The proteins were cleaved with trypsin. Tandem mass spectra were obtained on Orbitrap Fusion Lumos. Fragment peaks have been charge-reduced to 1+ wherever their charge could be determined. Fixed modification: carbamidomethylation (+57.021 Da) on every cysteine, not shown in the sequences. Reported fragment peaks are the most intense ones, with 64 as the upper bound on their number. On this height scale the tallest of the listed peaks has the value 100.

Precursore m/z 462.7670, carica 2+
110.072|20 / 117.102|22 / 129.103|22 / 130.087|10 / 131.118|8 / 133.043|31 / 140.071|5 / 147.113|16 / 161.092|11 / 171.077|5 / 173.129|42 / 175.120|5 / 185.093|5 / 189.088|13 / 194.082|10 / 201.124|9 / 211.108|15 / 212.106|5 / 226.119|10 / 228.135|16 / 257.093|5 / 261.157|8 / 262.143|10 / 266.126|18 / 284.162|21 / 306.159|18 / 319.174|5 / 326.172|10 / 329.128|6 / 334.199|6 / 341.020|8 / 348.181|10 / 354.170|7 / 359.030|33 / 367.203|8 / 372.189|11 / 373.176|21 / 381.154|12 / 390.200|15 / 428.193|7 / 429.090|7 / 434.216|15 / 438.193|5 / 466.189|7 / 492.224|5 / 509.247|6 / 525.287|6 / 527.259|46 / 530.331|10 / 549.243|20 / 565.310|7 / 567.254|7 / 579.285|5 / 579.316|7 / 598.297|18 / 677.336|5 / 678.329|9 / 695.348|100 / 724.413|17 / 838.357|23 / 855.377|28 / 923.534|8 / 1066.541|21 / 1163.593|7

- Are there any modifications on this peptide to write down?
  No modification to report.

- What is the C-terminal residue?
  Lysine [K].

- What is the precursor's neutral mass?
  That works out to 923.519 Da: (m/z − 1.00728) × 2.

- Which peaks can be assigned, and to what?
  a2 (173.129) | y1-H2O (129.103) | imm(H) (110.072) | y7 (724.413) | y1 (147.113) | b5-H2O (434.216) | y1-NH3 (130.087) | y5 (530.331) | b2 (201.124) | y2 (261.157) | b6 (565.310) | y6^2 (334.199)

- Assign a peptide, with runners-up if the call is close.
  SLGHGLVNK
Estimated confidence: firm